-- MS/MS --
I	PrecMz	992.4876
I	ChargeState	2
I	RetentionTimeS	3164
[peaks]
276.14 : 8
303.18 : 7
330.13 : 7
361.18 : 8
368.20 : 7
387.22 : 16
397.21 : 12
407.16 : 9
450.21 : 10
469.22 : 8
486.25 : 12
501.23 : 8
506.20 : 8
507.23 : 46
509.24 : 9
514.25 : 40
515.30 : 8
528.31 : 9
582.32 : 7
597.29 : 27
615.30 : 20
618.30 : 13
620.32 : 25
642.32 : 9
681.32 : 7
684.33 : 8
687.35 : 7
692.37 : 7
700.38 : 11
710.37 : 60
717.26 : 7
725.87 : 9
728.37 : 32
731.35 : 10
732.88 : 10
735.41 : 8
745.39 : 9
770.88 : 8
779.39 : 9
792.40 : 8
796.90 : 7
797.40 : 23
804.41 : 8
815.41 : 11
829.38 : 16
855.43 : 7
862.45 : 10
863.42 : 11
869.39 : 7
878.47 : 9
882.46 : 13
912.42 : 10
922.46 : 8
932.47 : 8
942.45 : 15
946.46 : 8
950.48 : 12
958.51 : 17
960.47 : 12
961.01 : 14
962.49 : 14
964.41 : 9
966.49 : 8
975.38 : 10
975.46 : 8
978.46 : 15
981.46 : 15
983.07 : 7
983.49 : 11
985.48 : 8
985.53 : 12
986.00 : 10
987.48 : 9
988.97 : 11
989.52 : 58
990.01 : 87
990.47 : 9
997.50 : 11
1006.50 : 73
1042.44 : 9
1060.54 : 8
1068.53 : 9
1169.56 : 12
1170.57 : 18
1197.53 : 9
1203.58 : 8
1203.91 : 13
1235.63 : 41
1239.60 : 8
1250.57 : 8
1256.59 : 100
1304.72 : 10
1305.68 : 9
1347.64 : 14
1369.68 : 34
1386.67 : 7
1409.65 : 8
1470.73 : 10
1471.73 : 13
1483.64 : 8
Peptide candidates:
  AEEALTISYGSELIGM[Oxidation]QR (0.99)
Elemental formula: C84H138N22O31S; Theoretical neutral mass: 1982.9619 Da; Matched intensity: 42%; Bond coverage: 12 of 17; Precursor neutral mass: 1982.961 Da
Labelled peaks:
- y2, 303.18
- b3, 330.13
- y3, 450.21
- a5, 486.25
- y4, 507.23
- b5, 514.25
- b6-H2O, 597.29
- b6, 615.30
- y5, 620.32
- b7-H2O, 710.37
- b7, 728.37
- y14(2+), 792.40
- b8-H2O, 797.40
- b8, 815.41
- y7, 862.45
- a9, 950.48
- b9-H2O, 960.47
- b9, 978.46
- p-H2O(2+), 983.49
- y9, 1006.50
- y10, 1169.56
- y11, 1256.59
- y12-CH4SO, 1305.68
- y12, 1369.68
- y13, 1470.73
- y13 M+1, 1471.73

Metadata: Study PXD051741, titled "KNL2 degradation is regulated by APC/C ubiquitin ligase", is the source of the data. Sampled organism(s): Arabidopsis thaliana. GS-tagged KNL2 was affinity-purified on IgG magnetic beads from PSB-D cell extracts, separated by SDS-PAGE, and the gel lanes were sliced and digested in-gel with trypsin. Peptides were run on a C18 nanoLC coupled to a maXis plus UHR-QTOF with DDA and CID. Enzymatic digestion was performed using trypsin. What were the spectra measured on? maXis.